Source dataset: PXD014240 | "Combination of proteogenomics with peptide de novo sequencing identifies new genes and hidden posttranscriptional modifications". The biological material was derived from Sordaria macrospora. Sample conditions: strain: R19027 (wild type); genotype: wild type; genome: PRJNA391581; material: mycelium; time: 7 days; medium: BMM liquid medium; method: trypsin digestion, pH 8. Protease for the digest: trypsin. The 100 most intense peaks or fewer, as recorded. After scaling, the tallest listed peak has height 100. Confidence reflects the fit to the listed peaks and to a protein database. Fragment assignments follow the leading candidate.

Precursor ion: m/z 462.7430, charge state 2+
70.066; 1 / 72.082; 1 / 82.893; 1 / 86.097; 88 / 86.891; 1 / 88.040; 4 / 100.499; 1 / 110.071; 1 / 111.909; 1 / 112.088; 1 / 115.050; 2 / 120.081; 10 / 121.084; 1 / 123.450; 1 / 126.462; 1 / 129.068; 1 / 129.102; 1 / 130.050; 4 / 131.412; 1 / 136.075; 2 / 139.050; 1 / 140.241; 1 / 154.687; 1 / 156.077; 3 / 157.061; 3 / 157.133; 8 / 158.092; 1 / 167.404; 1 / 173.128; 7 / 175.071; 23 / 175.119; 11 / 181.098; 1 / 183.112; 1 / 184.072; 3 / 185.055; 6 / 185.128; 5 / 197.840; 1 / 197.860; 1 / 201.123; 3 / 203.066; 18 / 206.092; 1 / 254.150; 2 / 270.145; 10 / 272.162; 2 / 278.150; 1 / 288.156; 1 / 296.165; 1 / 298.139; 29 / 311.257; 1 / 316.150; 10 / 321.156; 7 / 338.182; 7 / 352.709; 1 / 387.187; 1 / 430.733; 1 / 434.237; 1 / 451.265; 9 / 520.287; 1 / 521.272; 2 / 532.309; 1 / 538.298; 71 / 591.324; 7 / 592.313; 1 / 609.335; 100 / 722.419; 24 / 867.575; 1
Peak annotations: 175.119 y1 +R | 338.182 y2 +Y | 451.265 y3 +L | 538.298 y4 +S | 609.335 y5 +A | 722.419 y6 +L | 203.066 b2 +DS | 316.150 b3 +L | 387.187 b4 +A | 158.092 y1-NH3 | 321.156 y2-NH3 | 434.237 y3-NH3 | 520.287 y4-H2O | 521.272 y4-NH3 | 591.324 y5-H2O | 592.313 y5-NH3 | 296.165 y5-H2O^2+ | 352.709 y6-H2O^2+ | 185.055 b2-H2O | 298.139 b3-H2O | 88.040 a1 | 175.071 a2 | 288.156 a3 | 157.133 LA-CO internal | 173.128 SL-CO internal | 183.112 SL-H2O internal | 185.128 LA internal | 201.123 SL internal | 254.150 SLA-H2O internal | 272.162 SLA internal | 86.097 imm. L/I | 112.088 imm. R-NH3 | 136.075 imm. Y
Call: DSLASLYR
Match probability: 0.99
Next best: none found
PTMs: none; Elemental formula: C40H65N11O14; Calculated monoisotopic mass: 923.4712 Da; Precursor mass error: +0.2 ppm; Bonds covered: 6 of 7; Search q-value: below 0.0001; Observed mass: 923.471 Da; Stretches of unproven order: D1-S2